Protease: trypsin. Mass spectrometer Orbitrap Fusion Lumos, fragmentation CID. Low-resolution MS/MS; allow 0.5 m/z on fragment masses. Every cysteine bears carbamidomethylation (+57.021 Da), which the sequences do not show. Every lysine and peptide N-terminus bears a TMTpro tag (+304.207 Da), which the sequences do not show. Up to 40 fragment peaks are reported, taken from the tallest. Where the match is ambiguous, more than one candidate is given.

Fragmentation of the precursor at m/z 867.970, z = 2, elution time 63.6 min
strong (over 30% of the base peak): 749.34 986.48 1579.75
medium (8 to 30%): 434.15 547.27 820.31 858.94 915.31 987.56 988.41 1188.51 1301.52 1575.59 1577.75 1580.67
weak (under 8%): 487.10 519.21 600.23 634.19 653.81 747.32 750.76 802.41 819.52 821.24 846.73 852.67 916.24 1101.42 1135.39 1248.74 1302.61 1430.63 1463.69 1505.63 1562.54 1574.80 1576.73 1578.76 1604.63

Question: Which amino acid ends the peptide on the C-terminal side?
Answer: Arginine (R)

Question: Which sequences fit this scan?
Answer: ELSDAPAFISQPR, 0.99

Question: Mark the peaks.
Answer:
b(1): 434.15
y(4): 487.10
a(2): 519.21
b(2): 547.27
y(5): 600.23
b(3): 634.19
y(6): 747.32
b(4): 749.34
b(5)-H2O: 802.41
b(5): 820.31
b(5) 13C: 821.24
prec-H2O++: 858.94
y(8): 915.31
y(8) 13C: 916.24
y(9): 986.48
y(9) 13C: 987.56
b(7): 988.41
y(10): 1101.42
b(8): 1135.39
y(11): 1188.51
b(9): 1248.74
y(12): 1301.52
y(12) 13C: 1302.61
b(11): 1463.69

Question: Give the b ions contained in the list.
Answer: b1, b2, b3, b4, b5, b7, b8, b9 and b11.

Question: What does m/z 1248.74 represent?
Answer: The peak at m/z 1248.74 is assigned to b(9), which represents the first 9 residues (ELSDAPAFI), charge 1+.

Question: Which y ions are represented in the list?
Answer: y4, y5, y6, y8, y9, y10, y11 and y12.

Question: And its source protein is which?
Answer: Titin (TTN, Q8WZ42), residues 34056 to 34068.